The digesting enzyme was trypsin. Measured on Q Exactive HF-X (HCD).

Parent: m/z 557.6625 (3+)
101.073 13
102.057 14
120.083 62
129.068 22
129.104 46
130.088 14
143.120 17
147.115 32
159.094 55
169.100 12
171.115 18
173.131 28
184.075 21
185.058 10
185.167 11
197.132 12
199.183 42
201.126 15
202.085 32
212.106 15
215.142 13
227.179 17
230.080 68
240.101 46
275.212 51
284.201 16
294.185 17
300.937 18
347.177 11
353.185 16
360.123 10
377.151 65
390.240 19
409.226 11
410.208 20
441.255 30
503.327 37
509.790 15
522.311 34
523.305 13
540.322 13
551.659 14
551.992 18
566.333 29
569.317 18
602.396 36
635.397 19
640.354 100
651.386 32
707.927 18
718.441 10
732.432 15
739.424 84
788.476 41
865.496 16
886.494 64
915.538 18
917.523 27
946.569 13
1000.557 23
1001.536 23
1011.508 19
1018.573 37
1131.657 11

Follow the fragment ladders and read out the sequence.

Precursor record: m/z 557.6625 | charge 3+ | neutral mass 1669.966 Da.

Stepping through the y ions from the C-terminus, beginning from water plus a proton (19.018):
y1 147.115: +128.097 = K
y2 275.212: +128.097 = K
y3 390.240: +115.028 = D
y4 503.327: +113.087 = L/I
y5 602.396: +99.069 = V
y6 788.476: +186.080 = W
y7 917.523: +129.047 = E
y8 1018.573: +101.050 = T
y9 1131.657: +113.084 = L/I
Step from the final y ion to the whole peptide (MH+): 539.32 = an unassigned stretch

Sequence with mass gaps: <gap 539.32>LTEWVLDKK. Any L could be I.

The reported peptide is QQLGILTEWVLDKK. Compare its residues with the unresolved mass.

539.32 = QQLGI (calculated 539.307)
Calculated mass 1669.940 Da; observed 1669.966 Da.

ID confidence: confident
Explained peaks: 147.115 -> y1 | 275.212 -> y2 | 390.240 -> y3 | 503.327 -> y4 | 602.396 -> y5 | 788.476 -> y6 | 917.523 -> y7 | 1018.573 -> y8 | 509.790 -> y8(2+) | 1131.657 -> y9 | 566.333 -> y9(2+) | 651.386 -> y11(2+) | 707.927 -> y12(2+) | 540.322 -> b5 | 129.104 -> y1-H2O | 130.088 -> y1-NH3 | 1000.557 -> y8-H2O | 1001.536 -> y8-NH3 | 240.101 -> b2-NH3 | 353.185 -> b3-NH3 | 409.226 -> b4-H2O | 410.208 -> b4-NH3 | 522.311 -> b5-H2O | 635.397 -> b6-H2O | 865.496 -> b8-H2O | 101.073 -> a1 | 551.659 -> p-H2O(3+) | 551.992 -> p-NH3(3+) | 284.201 -> internal LGI | 102.057 -> immonium E | 159.094 -> immonium W